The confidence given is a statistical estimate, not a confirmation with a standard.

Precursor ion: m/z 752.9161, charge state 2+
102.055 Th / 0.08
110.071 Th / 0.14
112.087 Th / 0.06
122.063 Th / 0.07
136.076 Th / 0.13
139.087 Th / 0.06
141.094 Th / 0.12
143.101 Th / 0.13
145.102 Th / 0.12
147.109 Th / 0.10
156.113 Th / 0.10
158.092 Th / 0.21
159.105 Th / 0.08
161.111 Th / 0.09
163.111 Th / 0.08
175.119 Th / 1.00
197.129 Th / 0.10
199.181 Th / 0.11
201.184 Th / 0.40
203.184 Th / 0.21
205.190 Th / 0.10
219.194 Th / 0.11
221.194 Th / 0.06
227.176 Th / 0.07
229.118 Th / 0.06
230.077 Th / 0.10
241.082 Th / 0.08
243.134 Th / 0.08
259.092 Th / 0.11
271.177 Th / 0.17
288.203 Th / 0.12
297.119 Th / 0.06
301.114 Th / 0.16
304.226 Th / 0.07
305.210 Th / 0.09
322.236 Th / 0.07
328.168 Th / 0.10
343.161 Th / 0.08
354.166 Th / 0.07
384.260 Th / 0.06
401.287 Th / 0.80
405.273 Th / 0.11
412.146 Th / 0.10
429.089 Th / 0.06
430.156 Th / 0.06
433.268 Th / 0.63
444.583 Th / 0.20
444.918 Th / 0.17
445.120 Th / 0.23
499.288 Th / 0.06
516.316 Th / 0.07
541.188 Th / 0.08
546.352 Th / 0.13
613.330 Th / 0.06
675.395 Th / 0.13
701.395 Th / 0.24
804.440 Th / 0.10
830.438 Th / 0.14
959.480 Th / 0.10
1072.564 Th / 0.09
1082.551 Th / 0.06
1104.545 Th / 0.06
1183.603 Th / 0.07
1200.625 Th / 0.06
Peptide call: [iTRAQ8plex]-QLEEANDLLR (99%)
Mods: an iTRAQ 8-plex tag on the N-terminus; Chemical formula: C57[13C]7H109N18[15N]O22; Monoisotopic mass: 1503.8200 Da; Error: -1.5 ppm; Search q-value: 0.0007
Fragment matches: 102.055: Imm-E, 112.087: Imm-R-17, 158.092: y1-17, 175.119: y1, 199.181: internal LL-28, 227.176: internal LL, 229.118: internal DL, 230.077: internal ND, 241.082: internal EE-18, 243.134: internal LE, 259.092: internal EE, 271.177: y2-17, 288.203: y2, 301.114: internal AND, 305.210: tag ion, 343.161: internal NDL, 384.260: y3-17, 401.287: y3, 405.273: a1, 430.156: internal EAND, 433.268: b1, 499.288: y4-17, 516.316: y4, 546.352: b2, 613.330: y5-17, 675.395: b3, 701.395: y6, 804.440: b4, 830.438: y7, 959.480: y8, 1072.564: y9, 1104.545: b7

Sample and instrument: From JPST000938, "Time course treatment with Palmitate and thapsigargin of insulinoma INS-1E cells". In terms of species, the sample is from Rattus rattus. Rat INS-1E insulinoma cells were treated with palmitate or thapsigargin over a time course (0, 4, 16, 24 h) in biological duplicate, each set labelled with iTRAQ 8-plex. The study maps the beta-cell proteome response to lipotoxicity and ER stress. Conditions of this sample: material: INS-1E insulinoma cells; strain: INS-1E. Proteolysis: trypsin. The fragmentation method was HCD, and the measurements were made on LTQ Orbitrap Velos.